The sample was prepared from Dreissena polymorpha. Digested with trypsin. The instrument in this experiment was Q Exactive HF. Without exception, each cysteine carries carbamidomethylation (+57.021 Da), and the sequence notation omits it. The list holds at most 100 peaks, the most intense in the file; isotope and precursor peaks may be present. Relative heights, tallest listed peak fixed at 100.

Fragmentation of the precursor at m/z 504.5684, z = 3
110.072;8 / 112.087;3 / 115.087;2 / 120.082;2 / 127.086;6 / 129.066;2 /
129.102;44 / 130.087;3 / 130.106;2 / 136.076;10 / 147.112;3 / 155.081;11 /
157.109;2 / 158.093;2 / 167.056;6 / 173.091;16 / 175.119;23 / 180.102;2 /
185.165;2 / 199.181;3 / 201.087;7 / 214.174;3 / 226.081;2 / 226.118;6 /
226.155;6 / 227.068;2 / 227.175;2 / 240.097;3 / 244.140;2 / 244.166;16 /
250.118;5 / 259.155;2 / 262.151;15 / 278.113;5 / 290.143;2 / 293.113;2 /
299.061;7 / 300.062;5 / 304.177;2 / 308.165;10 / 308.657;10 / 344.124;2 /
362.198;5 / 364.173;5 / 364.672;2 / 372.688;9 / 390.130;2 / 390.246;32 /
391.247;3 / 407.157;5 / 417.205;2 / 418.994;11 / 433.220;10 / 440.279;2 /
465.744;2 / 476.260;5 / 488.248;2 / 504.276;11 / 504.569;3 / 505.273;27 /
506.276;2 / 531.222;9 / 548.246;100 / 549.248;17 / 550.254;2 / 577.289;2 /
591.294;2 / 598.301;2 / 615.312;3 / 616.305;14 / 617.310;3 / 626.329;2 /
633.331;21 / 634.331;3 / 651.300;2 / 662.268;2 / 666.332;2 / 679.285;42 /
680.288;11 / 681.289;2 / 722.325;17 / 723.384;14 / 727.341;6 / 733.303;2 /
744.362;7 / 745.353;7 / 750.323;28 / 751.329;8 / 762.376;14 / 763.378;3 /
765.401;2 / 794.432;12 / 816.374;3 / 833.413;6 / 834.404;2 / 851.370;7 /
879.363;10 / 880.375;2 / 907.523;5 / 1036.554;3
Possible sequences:
- RFEDMAEQDKSR (near certain, 99%)
Share of listed intensity explained: 60%
Cleavages seen: 9 of 11
Protein: HMG box domain-containing protein (DPMN_112028, A0A9D4QPJ6)
Location: 58-69
What each peak is:
112.087: Imm-R-NH3
120.082: Imm-F
157.109: y1-H2O+
158.093: y1-NH3+
173.091: internal AE-CO
175.119: y1+
201.087: internal AE
244.140: y2-H2O+
262.151: y2+
304.177: b2+
308.165: y5-H2O++
308.657: y5-NH3++
372.688: y6-H2O++
390.246: y3+
391.247: y3+ iso1
417.205: y7++
433.220: b3+
488.248: y4-NH3+
504.569: prec+++
531.222: b4-NH3+
548.246: b4+
549.248: b4+ iso1
550.254: b4+ iso2
616.305: y5-NH3+
617.310: y5-NH3+ iso1
633.331: y5+
634.331: y5+ iso1
679.285: b5+
680.288: b5+ iso1
681.289: b5+ iso2
722.325: a6+
733.303: b6-NH3+
744.362: y6-H2O+
745.353: y6-NH3+
750.323: b6+
751.329: b6+ iso1
762.376: y6+
763.378: y6+ iso1
833.413: y7+
851.370: a7+
879.363: b7+